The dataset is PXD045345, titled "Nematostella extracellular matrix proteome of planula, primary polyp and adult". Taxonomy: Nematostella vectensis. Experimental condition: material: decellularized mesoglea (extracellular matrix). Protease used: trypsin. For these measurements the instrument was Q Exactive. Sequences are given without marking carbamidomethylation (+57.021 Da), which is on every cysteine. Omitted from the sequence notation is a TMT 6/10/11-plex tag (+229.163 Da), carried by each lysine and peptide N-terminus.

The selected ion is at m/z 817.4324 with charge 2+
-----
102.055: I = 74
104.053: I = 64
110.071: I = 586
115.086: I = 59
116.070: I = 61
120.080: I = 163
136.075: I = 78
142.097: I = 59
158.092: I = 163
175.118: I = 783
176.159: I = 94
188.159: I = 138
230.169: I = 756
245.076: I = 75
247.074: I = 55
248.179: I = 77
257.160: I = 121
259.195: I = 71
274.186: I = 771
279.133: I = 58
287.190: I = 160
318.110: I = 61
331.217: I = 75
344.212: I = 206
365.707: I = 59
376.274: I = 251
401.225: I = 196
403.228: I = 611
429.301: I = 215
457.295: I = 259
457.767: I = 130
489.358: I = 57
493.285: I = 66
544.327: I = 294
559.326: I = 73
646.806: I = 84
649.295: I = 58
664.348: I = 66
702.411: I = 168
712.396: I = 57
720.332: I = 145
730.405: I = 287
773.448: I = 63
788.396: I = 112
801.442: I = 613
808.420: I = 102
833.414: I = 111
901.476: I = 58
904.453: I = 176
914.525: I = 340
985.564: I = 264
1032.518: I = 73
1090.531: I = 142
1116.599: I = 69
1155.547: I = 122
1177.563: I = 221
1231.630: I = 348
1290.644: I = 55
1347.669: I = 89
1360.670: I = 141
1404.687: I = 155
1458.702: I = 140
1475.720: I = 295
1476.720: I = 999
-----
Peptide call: GGLSWALAMDEVR
Probability correct: 99%
Modified residues: only the fixed ones
Molecular formula: C69[13C]4H117N18[15N]O21S
Monoisotopic mass: 1632.8497 Da
Error: +0.4 ppm
Intensity explained: 65%
Cleavages seen: 12 of 12
Protein's organism: Nematostella vectensis
Measured neutral mass: 1632.850 Da
Residues the ladder does not order: none
Peak annotations: [(102.055, "E immonium"), (104.053, "M immonium"), (158.092, "y1-NH3"), (175.118, "y1"), (230.169, "tag ion"), (245.076, "DE internal"), (247.074, "MD internal"), (257.160, "y2-NH3"), (259.195, "a1"), (274.186, "y2"), (287.190, "b1"), (318.110, "AMD internal"), (344.212, "b2"), (403.228, "y3"), (429.301, "a3"), (457.295, "b3"), (544.327, "b4"), (649.295, "y5"), (702.411, "a5"), (712.396, "b5-H2O"), (720.332, "y6"), (730.405, "b5"), (773.448, "a6"), (801.442, "b6"), (808.420, "p-H2O 2+"), (833.414, "y7"), (904.453, "y8"), (914.525, "b7"), (985.564, "b8"), (1090.531, "y9"), (1116.599, "b9"), (1177.563, "y10"), (1231.630, "b10"), (1290.644, "y11"), (1347.669, "y12"), (1360.670, "b11")]